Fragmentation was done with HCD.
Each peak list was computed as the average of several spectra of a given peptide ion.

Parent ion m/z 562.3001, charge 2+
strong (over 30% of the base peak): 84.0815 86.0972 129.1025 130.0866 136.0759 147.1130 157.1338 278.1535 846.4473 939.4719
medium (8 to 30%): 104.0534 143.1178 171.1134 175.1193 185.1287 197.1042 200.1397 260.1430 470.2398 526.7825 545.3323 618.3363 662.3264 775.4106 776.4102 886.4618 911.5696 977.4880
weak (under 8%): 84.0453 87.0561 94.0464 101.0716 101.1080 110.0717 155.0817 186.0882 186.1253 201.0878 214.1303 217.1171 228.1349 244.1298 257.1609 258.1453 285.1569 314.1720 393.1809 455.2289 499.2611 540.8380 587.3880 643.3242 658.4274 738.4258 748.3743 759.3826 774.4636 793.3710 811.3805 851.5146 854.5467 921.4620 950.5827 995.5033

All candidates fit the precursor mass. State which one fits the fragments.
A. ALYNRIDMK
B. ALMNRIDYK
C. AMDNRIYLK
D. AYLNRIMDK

A: ALYNRIDMK. Matches among the b and y ions: 11 for A, 6 for B, 3 for C and 6 for D.

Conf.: 99%
Assigned peaks: 84.0815 = imm(K-17) | 86.0972 = imm(L/I) | 87.0561 = imm(N) | 101.1080 = imm(K) | 104.0534 = imm(M) | 129.1025 = y1-18 | 130.0866 = y1-17 | 136.0759 = imm(Y) | 147.1130 = y1 | 157.1338 = a2 | 185.1287 = b2 | 260.1430 = y2-18 | 278.1535 = y2 | 393.1809 = y3 | 470.2398 = y7^2 | 499.2611 = int NRID | 526.7825 = y8^2 | 618.3363 = b5 | 759.3826 = y6-17 | 776.4102 = y6 | 846.4473 = b7 | 921.4620 = y7-18 | 939.4719 = y7 | 977.4880 = b8